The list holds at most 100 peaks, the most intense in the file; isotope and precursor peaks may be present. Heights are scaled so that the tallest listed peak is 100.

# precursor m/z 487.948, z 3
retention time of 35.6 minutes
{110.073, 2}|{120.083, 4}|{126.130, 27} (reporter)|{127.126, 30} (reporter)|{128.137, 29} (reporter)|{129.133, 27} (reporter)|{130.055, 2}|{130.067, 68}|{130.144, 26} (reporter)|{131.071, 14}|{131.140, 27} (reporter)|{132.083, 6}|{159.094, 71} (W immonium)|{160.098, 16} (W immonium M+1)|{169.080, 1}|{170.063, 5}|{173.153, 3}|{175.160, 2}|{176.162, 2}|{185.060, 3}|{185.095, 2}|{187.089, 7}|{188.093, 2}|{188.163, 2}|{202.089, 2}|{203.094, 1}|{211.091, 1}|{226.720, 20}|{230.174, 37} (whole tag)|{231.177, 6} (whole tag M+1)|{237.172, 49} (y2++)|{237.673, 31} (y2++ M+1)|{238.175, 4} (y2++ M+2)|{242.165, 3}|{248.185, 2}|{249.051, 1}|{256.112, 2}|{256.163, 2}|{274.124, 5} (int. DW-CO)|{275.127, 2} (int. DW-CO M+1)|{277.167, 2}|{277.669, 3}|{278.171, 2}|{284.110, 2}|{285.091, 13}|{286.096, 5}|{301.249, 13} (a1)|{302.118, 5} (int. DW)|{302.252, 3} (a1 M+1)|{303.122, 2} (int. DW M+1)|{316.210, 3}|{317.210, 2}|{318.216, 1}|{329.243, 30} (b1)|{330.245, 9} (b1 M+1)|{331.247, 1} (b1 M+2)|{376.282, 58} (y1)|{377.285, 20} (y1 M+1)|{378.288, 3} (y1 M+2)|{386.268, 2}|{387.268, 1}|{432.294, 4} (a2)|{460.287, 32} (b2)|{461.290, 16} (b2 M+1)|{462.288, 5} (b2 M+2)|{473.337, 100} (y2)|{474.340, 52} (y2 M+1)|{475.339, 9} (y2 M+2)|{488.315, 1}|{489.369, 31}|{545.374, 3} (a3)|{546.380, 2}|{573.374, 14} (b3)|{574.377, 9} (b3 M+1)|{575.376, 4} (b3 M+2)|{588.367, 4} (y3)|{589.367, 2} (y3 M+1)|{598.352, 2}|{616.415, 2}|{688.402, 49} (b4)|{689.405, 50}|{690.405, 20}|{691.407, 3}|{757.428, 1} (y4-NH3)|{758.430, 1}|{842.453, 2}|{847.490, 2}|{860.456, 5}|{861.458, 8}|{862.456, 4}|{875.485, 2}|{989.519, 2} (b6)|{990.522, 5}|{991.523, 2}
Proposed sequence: (+229.16)-VMLDWDPK(+229.16), near certain
Modified residues: a TMT 6/10/11-plex tag on the N-terminus and a TMT 6/10/11-plex tag on K8
Elemental formula: C62[13C]8H110N12[15N]2O17S
Matched intensity: 71%
Cleavages seen: 7 of 7
Observed mass: 1460.822 Da
Residues whose order the peaks leave open: none

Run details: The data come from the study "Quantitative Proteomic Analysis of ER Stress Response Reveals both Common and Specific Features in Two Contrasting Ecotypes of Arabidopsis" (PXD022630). In terms of species, the sample is from Arabidopsis thaliana. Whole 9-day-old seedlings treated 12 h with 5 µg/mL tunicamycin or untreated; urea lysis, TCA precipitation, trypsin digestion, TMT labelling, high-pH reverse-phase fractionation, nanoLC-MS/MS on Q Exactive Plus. The sample: material: whole seedlings. The digest was prepared with trypsin. Fragmentation = HCD.